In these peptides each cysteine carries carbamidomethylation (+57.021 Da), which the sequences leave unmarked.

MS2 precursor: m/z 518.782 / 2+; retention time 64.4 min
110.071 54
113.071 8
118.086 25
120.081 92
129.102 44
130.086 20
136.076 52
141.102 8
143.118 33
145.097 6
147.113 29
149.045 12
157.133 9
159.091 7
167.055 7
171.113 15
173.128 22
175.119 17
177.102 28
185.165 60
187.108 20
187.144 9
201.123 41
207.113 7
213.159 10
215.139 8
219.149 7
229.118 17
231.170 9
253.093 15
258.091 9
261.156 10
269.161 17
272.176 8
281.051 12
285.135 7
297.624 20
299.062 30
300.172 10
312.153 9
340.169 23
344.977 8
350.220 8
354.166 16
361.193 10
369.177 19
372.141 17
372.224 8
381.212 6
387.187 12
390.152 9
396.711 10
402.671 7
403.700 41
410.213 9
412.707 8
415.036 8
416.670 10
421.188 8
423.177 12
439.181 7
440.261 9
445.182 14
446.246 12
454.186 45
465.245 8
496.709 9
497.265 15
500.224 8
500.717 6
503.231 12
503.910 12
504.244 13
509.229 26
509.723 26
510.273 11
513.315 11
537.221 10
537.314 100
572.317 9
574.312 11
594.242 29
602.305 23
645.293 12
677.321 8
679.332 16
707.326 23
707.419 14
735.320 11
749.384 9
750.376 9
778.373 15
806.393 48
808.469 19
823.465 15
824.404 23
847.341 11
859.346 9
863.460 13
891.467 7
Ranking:
#1 VIHDHFGIV | 99%
Mods: none
Elemental formula: C49H73N13O12
Theoretical neutral mass: 1035.5502 Da
Matched intensity: 26%
Cleavage: one end was not made by the enzyme
Explained peaks: 110.07 -> imm H, 118.09 -> y1, 120.08 -> imm F, 185.17 -> a2, 213.16 -> b2, 231.17 -> y2, 350.22 -> b3, 390.15 -> int HDH, 403.70 -> b7²⁺, 412.71 -> y7²⁺, 465.25 -> b4, 510.27 -> p-NH3²⁺, 537.22 -> int HDHF, 572.32 -> y5, 574.31 -> a5, 602.31 -> b5, 806.39 -> b7, 824.40 -> y7

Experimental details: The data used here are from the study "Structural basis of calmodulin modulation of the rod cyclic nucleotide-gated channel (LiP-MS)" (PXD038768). Sample origin: Bos taurus. Cleaved with trypsin. Spectra were recorded on Orbitrap Exploris 480 using HCD fragmentation.